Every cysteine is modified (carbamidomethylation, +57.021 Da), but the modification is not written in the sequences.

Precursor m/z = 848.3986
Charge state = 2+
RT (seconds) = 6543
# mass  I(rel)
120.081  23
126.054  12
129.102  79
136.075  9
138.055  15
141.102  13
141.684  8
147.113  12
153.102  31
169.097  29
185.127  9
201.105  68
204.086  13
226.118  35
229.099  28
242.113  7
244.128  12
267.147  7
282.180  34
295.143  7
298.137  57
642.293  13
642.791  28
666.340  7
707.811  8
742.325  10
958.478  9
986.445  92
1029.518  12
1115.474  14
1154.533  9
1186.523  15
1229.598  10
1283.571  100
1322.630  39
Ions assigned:
147.113,y1
742.325,y6
986.445,y8
1115.474,y9
1186.523,y10
1283.571,y11
642.293,y11(2+)
707.811,y12(2+)
185.127,b2
282.180,b3
129.102,y1-18
298.137,internal PAE
120.081,imm(F)
136.075,imm(Y)
Putative peptide: LAPMPAEPFDN[+0.9840]TTYK
Match confidence: strong, 90%
Modifications: deamidation on N11
Chemical formula: C77H114N16O25S
Theoretical neutral mass: 1694.7862 Da
Mass error: -2.1 ppm
Share of listed intensity explained: 54%
Bond coverage: 8 of 14
Protein: NADH dehydrogenase [ubiquinone] flavoprotein 3, mitochondrial isoform a (NDUFV3, H9FUU3)
Protein positions: 423-437
Taxon: Macaca mulatta
Measured neutral mass: 1694.783 Da

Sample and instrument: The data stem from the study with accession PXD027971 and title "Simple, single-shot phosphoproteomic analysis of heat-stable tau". Organisms in this study: Macaca mulatta and Rattus norvegicus. The sample: material: dorsolateral prefrontal cortex; time: 7 years of age; age group: young; extract: heat-stable fraction, total lysate (unenriched). The proteins had been digested by trypsin. Instrument | Q Exactive.